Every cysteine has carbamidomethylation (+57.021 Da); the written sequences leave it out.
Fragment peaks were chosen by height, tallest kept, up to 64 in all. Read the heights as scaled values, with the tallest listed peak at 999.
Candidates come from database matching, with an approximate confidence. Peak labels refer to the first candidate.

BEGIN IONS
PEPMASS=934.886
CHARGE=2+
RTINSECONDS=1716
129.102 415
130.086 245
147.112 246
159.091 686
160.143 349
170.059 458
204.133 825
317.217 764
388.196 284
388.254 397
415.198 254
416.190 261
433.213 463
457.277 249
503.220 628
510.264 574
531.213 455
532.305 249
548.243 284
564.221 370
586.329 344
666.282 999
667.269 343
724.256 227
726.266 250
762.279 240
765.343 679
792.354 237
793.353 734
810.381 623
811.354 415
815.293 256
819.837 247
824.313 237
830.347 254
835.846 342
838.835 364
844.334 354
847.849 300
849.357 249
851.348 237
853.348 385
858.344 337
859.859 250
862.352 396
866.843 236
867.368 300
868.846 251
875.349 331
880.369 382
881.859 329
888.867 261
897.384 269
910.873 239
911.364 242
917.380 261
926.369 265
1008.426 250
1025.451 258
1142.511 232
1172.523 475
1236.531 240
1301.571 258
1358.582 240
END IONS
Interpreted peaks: 147.112 [y1 +K], 204.133 [y2 +G], 317.217 [y3 +L], 388.254 [y4 +A], 532.305 [y6 +GS], 416.190 [b4], 531.213 [b5 +D], 793.353 [b7 +YV], 880.369 [b8 +S], 1008.426 [b9 +Q], 129.102 [y1-H2O], 130.086 [y1-NH3], 457.277 [y5-H2O], 868.846 [y16-NH3++], 862.352 [b8-H2O], 824.313 [b15-H2O++], 503.220 [a5], 926.369 [parent-NH3++]
Candidates, best first: {"DSGRDYVSQFEGSALGK with an iron(III) ion in place of three protons (+52.911 Da); the site is not settled": "strong, 90%"}
Protein match: Apolipoprotein A-I (APOA1, P02647)
Residues: 48-64
Species: Homo sapiens

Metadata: In terms of species, the sample is from Homo sapiens. Sample conditions: material: serum; clinical group: HLA-conferred type 1 diabetes risk; time: time of delivery. Cleavage enzyme: trypsin. These are HCD spectra acquired on Q Exactive HF.